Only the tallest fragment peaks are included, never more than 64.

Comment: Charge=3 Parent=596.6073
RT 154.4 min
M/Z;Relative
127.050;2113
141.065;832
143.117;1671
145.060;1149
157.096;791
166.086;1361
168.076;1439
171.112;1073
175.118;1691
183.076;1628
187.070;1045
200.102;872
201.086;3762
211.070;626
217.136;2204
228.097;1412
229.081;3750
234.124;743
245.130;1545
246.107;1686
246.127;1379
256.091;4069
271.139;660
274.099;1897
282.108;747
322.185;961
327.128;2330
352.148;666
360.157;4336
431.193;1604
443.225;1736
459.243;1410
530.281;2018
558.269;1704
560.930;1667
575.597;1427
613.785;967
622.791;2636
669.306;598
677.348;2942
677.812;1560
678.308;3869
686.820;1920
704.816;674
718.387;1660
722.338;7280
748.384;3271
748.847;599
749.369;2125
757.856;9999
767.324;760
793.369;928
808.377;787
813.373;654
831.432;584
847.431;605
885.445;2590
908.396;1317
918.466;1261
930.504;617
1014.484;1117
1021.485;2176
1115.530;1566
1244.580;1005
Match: (cam)-DTAAQETEHAFAHFR
Confidence in the match: 0.65
Could also be: D(cam)TAAQETEHAFAHFR (0.25)
Positional isomers that this scan does not fully resolve.
Fragment annotation, taking the likeliest candidate:
a1+: 145.060
y1+: 175.118
int. AQ: 200.102
a2+: 246.107
b2-H2O+: 256.091
int. AAQ: 271.139
b2+: 274.099
y2+: 322.185
b3-H2O+: 327.128
y7++: 443.225
y3+: 459.243
y4+: 530.281
y9++: 558.269
y10-H2O++: 613.785
y10++: 622.791
y5+: 677.348
y11-H2O++: 677.812
y11-NH3++: 678.308
y11++: 686.820
y12++: 722.338
y6+: 748.384
y13-H2O++: 748.847
y13++: 757.856
y14++: 808.377
y7+: 885.445
y8+: 1014.484
y9+: 1115.530
y10+: 1244.580

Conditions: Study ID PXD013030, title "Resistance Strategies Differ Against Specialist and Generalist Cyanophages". Conditions of this sample: organism: Synechococcus; treatment: cyanophage infection. Proteolysis was carried out with trypsin. These are HCD spectra acquired on Q Exactive.